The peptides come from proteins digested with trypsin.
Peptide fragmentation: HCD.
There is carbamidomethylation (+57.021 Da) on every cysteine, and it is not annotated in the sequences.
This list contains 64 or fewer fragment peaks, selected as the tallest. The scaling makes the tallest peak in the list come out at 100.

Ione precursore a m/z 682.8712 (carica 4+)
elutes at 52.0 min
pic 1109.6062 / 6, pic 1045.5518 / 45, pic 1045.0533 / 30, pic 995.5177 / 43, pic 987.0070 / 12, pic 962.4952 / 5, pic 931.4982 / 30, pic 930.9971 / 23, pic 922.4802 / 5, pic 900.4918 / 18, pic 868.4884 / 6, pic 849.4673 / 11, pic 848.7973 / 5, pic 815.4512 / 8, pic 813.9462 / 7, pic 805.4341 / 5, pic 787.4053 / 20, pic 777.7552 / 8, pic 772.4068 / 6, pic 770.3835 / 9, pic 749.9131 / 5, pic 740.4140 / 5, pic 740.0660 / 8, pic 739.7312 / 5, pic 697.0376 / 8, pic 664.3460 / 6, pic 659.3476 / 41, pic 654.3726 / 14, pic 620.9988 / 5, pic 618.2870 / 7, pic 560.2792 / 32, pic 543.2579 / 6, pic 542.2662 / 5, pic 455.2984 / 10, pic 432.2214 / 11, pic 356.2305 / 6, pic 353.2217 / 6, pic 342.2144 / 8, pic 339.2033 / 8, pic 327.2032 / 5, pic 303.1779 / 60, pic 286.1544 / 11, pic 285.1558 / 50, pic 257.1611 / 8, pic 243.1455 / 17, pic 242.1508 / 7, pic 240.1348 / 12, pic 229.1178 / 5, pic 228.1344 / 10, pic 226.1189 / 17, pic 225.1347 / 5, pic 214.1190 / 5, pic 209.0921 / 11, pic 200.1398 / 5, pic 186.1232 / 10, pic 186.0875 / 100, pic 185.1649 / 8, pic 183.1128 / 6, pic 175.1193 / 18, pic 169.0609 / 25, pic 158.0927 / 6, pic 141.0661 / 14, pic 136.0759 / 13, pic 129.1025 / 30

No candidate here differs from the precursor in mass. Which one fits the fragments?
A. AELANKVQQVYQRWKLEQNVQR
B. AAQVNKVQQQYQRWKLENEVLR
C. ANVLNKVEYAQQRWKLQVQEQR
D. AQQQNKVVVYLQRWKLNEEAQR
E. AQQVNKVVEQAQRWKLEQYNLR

Option C.

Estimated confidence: almost certain
Fragment assignments: imm Y at 136.08, a2 at 158.09, b2-NH3 at 169.06, y1 at 175.12, b2 at 186.09, int NV-CO at 186.12, int LN-CO at 200.14, int NV at 214.12, int LN at 228.13, int VE at 229.12, int LQ at 242.15, int NK at 243.15, a3 at 257.16, b3 at 285.16, y2-NH3 at 286.15, y2 at 303.18, int NVL at 327.20, int NKV at 342.21, int LNK at 356.23, y3 at 432.22, int VLNK at 455.30, y4-H2O at 542.27, y4-NH3 at 543.26, y4 at 560.28, y14³⁺ at 621.00, y5 at 659.35, y16³⁺ at 697.04, y17³⁺ at 739.73, y17³⁺ 13C at 740.07, y11²⁺ at 749.91, y6-NH3 at 770.38, y18³⁺ at 777.76, y6 at 787.41, y12-NH3²⁺ at 805.43, y12²⁺ at 813.95, y19³⁺ at 815.45, y13²⁺ at 849.47, b8 at 868.49, y7 at 900.49, y14-NH3²⁺ at 922.48, y14²⁺ at 931.00, y14²⁺ 13C at 931.50, y15-NH3²⁺ at 987.01, y15²⁺ at 995.52, y16²⁺ at 1045.05, y16²⁺ 13C at 1045.55